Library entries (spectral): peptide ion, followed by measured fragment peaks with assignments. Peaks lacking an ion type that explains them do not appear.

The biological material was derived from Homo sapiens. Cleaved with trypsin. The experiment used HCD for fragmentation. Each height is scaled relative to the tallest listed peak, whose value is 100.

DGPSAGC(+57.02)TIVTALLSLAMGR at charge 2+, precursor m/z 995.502
410.17	15	b5-H2O
428.17	10	b5
634.33	21	y6
747.42	18	y7
860.50	16	y8
931.53	26	y9
1032.59	80	y10
1131.65	100	y11
1244.74	46	y12
1345.78	30	y13
1505.82	17	y14
1562.84	54	y15
Probability correct: 99%